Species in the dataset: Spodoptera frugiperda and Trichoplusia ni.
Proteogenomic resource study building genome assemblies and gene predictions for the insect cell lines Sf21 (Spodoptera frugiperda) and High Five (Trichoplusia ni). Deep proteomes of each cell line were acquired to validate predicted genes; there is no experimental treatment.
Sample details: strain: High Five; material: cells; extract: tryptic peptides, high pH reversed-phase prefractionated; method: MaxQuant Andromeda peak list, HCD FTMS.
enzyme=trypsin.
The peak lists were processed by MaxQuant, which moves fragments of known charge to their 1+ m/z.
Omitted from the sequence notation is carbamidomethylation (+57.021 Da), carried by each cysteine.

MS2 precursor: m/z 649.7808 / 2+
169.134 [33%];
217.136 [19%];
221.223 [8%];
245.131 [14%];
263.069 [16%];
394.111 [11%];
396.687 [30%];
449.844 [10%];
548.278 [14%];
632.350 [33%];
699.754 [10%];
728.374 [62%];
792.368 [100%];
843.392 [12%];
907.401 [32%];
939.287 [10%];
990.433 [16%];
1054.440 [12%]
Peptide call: LMM[+15.9949]DPM[+15.9949]TGTNR (0.90)
Mods: oxidation on M3 and oxidation on M6
Molecular formula: C50H87N15O19S3
Explained intensity: 77%
Bond coverage: 4 of 10
Neutral mass: 1297.547 Da
What each peak is:
169.134 [33%] unassigned;
217.136 [19%] a2;
221.223 [8%] unassigned;
245.131 [14%] b2;
263.069 [16%] int. M[+15.9949]D;
394.111 [11%] int. MM[+15.9949]D;
396.687 [30%] y7(2+);
449.844 [10%] unassigned;
548.278 [14%] y5;
632.350 [33%] unassigned;
699.754 [10%] unassigned;
728.374 [62%] y7-CH4SO;
792.368 [100%] y7;
843.392 [12%] y8-CH4SO;
907.401 [32%] y8;
939.287 [10%] unassigned;
990.433 [16%] y9-CH4SO;
1054.440 [12%] y9